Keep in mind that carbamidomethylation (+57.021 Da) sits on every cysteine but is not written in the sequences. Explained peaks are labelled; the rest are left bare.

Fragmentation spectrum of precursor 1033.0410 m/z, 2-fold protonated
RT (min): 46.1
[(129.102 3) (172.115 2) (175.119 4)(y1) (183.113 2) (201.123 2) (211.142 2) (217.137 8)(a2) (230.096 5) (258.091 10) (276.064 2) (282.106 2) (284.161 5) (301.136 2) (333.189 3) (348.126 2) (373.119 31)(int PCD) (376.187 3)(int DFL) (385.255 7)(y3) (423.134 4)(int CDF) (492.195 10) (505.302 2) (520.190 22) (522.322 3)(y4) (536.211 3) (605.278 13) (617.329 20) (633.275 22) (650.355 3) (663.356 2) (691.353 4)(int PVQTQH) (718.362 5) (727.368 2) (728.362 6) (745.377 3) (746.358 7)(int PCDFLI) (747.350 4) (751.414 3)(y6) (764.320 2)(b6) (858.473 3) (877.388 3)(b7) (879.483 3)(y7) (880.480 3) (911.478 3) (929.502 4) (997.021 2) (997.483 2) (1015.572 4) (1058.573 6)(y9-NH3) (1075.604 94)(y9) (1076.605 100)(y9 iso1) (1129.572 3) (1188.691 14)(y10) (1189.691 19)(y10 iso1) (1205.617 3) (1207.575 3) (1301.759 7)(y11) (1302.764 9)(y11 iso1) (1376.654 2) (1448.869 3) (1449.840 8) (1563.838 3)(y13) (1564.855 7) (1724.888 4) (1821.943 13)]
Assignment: MIPCDFLIPVQTQHPIR
ID confidence: 99%
Molecular formula: C93H149N25O24S2 | Calculated monoisotopic mass: 2064.0649 Da | Precursor mass error: +1.2 ppm | Backbone bonds with an ion: 9 of 16 | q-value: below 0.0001 | Measured neutral mass: 2064.067 Da | Residues whose order the peaks leave open: M1-C4, D5-F6, P9-V10, T12-Q13, P15-I16

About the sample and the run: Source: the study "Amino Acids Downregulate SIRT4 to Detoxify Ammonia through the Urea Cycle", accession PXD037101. Species: Mus musculus. Recorded for this sample: material: liver; extract: carbamyl-lysine peptide immunoenrichment. Protease for the digest: trypsin. MS2 spectra: HCD, acquired on Orbitrap Fusion Lumos.